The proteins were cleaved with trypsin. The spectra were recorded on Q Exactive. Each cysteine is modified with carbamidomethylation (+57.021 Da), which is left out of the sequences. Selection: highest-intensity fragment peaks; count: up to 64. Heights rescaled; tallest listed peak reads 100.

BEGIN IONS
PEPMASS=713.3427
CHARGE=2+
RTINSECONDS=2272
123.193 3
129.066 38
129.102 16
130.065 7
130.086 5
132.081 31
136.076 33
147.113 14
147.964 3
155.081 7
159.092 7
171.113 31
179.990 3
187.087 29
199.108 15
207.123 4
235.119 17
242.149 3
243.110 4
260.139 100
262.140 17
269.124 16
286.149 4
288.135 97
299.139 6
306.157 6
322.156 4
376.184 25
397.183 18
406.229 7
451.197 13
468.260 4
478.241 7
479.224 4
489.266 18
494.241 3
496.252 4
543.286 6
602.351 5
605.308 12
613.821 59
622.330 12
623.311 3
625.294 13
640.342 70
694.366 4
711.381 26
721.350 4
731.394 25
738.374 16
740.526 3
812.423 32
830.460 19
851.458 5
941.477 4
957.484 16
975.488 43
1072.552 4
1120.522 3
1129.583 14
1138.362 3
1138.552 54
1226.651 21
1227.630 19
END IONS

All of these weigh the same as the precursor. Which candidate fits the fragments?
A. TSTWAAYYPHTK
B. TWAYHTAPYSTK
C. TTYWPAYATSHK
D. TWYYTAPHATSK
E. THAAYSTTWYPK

TWYYTAPHATSK, listed as D. Matched b and y ions by option: 1 for A, 3 for B, 2 for C, 10 for D and 2 for E.

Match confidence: almost certain
Marked peaks: 129.102: y1-H2O; 130.086: y1-NH3; 136.076: Imm-Y; 147.113: y1; 159.092: Imm-W; 207.123: internal PH-CO; 235.119: internal PH; 260.139: a2; 288.135: b2; 306.157: internal APH; 397.183: internal HATS; 406.229: y4; 451.197: b3; 543.286: y5; 622.330: y6-H2O; 623.311: y6-NH3; 640.342: y6; 711.381: y7; 812.423: y8; 957.484: y9-H2O; 975.488: y9; 1138.552: y10